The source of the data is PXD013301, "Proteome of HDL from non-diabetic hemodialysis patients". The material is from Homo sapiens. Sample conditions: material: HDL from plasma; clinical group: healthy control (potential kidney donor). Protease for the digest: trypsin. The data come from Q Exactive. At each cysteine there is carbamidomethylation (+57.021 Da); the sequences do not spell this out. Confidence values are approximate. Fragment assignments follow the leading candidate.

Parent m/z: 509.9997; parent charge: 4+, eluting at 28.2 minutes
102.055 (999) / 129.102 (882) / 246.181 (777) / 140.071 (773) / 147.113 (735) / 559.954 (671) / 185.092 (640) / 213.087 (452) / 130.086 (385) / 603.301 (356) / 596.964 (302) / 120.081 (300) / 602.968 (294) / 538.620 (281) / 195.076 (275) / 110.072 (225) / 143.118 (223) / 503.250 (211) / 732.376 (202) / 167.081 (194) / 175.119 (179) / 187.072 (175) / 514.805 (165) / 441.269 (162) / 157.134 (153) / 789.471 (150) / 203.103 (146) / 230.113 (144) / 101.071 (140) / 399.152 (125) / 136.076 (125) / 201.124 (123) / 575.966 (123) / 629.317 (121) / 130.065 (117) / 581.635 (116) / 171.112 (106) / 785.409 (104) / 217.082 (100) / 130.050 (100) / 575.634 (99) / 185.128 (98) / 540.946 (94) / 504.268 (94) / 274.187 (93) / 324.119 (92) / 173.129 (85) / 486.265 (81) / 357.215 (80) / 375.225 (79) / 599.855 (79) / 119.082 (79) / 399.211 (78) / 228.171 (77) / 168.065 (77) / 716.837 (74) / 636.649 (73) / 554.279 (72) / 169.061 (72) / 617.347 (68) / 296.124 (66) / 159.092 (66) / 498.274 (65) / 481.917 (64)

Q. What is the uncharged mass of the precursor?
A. 2035.970 Da, obtained as 4 × (m/z − 1.00728).

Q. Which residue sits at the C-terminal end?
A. That is lysine (K).

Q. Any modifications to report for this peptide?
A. Yes, this peptide carries oxidation on M9.

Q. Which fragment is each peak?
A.
| m/z | ion |
|---|---|
| 101.071 | immonium Q |
| 102.055 | a(1) |
| 129.102 | y(1)-H2O |
| 130.086 | y(1)-NH3 |
| 143.118 | internal-GL-CO |
| 147.113 | y(1) |
| 169.061 | internal-EG-H2O |
| 171.112 | internal-GL |
| 187.072 | internal-EG |
| 203.103 | a(2) |
| 213.087 | b(2)-H2O |
| 228.171 | y(2)-H2O |
| 246.181 | y(2) |
| 357.215 | y(3)-H2O |
| 375.225 | y(3) |
| 399.152 | b(4)-H2O |
| 503.250 | y(12)³⁺ |
| 504.268 | y(4) |
| 540.946 | y(13)³⁺ |
| 559.954 | y(14)³⁺ |
| 602.968 | y(15)³⁺ |
| 603.301 | y(15)³⁺ isotope |
| 617.347 | y(5) |
| 636.649 | y(16)³⁺ |
| 732.376 | y(6) |

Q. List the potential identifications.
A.
1. ETEGLRQEM(+15.99)SKDLEEVK, probability 0.99

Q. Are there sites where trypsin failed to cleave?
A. Missed after R6 and K11; count 2.

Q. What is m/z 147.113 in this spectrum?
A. m/z 147.113 = y(1); the last residue (K), charge 1+.